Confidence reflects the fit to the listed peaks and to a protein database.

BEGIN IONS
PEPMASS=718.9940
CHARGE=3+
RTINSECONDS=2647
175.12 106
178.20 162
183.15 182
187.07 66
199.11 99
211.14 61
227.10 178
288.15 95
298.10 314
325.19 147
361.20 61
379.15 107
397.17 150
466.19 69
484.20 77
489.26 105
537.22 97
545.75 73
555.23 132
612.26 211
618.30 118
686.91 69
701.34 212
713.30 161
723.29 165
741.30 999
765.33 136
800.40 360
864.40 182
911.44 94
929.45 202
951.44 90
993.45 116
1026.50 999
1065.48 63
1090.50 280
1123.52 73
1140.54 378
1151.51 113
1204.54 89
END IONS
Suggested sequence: HC[Carbamidomethyl]VSAGEPINPEVM[Oxidation]EQWR
Probability correct: 99%
Chemical formula: C91H139N27O30S2
Theoretical neutral mass: 2153.9623 Da
Matched intensity: 92%
Species: Mus musculus
Measured neutral mass: 2153.960 Da
Residues whose order the peaks leave open: H1-C2, P8-I9
Peak annotations: 175.12 -> y1 | 183.15 -> internal PI-CO | 187.07 -> internal GE | 199.11 -> internal EP-CO | 211.14 -> internal PI | 227.10 -> internal EP | 298.10 -> b2 | 325.19 -> internal PIN | 361.20 -> y2 | 379.15 -> b3-H2O | 397.17 -> b3 | 466.19 -> b4-H2O | 484.20 -> b4 | 489.26 -> y3 | 537.22 -> b5-H2O | 545.75 -> y8^2 | 555.23 -> b5 | 612.26 -> b6 | 618.30 -> y4 | 701.34 -> y5-CH4SO | 713.30 -> a7 | 723.29 -> b7-H2O | 741.30 -> b7 | 765.33 -> y5 | 800.40 -> y6-CH4SO | 864.40 -> y6 | 929.45 -> y16^2 | 951.44 -> b9 | 993.45 -> y7 | 1026.50 -> y8-CH4SO | 1065.48 -> b10 | 1090.50 -> y8 | 1140.54 -> y9-CH4SO | 1204.54 -> y9

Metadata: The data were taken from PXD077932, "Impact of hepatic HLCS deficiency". This one is from Mus musculus. Sample details: run type: fraction series; material: liver; genotype: Hlcs floxed; time: 24 h fasted; tmt mix: eGFP-injected control and iCre-injected Hlcs liver knockout; fraction: 17. Protease: trypsin. The spectra come from Orbitrap Fusion Lumos, and fragmentation was by HCD.